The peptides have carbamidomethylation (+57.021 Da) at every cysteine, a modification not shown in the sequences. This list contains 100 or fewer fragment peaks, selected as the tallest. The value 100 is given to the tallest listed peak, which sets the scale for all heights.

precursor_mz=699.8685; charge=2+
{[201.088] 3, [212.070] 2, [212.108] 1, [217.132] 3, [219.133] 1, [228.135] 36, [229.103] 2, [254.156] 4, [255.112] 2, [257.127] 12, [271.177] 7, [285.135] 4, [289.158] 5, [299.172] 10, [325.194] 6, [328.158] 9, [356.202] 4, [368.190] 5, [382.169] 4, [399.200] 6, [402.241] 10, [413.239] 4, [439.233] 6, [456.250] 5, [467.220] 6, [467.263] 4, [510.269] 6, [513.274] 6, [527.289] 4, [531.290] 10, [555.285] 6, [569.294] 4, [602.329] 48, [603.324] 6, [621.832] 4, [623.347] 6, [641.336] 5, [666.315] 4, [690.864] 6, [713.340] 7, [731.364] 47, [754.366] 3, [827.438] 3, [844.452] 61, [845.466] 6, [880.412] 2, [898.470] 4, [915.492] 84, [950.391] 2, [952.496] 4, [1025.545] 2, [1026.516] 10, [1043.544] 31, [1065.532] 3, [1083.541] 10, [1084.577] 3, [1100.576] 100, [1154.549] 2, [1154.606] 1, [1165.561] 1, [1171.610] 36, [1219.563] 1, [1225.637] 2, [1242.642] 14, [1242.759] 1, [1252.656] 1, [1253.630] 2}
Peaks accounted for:
y2 +NR: 289.158
y3 +L: 402.241
y4 +E: 531.290
y5 +A: 602.329
y6 +E: 731.364
y7 +L: 844.452
y8 +A: 915.492
y9 +Q: 1043.544
y10 +G: 1100.576
y11 +A: 1171.610
y12 +A: 1242.642
y12^2: 621.832
b3 +GVA: 228.135
b4 +A: 299.172
b7 +GQA: 555.285
y4-H2O: 513.274
y7-NH3: 827.438
y8-NH3: 898.470
y9-H2O: 1025.545
y9-NH3: 1026.516
y10-NH3: 1083.541
y12-NH3: 1225.637
b6-NH3: 467.220
a4: 271.177
precursor-H2O^2: 690.864
internal EA: 201.088
internal AGQ: 257.127
Rank 1: GVAAGQALEAELNR
Chance of being right: 0.99
PTMs: none
Error: -2.7 ppm
Cleavages seen: 11 of 13
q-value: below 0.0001
Measured neutral mass: 1397.722 Da

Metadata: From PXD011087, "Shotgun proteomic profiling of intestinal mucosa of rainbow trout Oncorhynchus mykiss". The specimen is from Oncorhynchus mykiss. Recorded for this sample: material: posterior intestinal mucosa; treatment: Yersinia ruckeri biotype 2 (A7959-11) bath exposure; time: 3 days post exposure; extract: FASP tryptic digest. Proteolytic enzyme: trypsin. Measured on TripleTOF 5600.